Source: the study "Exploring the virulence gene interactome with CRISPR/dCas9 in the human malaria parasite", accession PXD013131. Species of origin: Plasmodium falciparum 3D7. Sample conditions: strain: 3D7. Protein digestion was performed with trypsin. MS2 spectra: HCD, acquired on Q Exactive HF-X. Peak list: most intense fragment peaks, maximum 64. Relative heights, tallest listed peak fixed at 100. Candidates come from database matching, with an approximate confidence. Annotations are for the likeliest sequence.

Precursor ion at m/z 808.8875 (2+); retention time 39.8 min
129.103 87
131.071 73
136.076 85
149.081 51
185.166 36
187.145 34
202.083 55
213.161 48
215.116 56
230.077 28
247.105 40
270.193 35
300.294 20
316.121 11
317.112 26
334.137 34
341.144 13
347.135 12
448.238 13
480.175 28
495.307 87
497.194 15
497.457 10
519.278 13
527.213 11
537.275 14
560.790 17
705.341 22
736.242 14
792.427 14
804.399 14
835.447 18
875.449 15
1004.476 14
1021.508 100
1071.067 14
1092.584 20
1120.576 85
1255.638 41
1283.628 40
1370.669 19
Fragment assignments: y2 (247.105), y3 (334.137), y4 (497.194), b2 (270.193), b4 (495.307), b7 (835.447), b9 (1021.508), b10 (1120.576), b10++ (560.790), b11 (1283.628), b12 (1370.669), y2-NH3 (230.077), y3-H2O (316.121), y3-NH3 (317.112), y4-NH3 (480.175), b8-NH3 (875.449), b9-NH3 (1004.476), a10 (1092.584), a11 (1255.638), internal-SN (202.083), internal-PNE (341.144), internal-PNEGE (527.213), Y immonium (136.076)
First choice: RLPQPNEGEVYSNN
Reliability: 99%
Modified residues: none; Precursor mass error: +0.9 ppm; Cleavages seen: 7 of 13; Taxon: Plasmodium falciparum; Residues whose order the peaks leave open: R1-L2, P3-Q4, P5-E7, G8-E9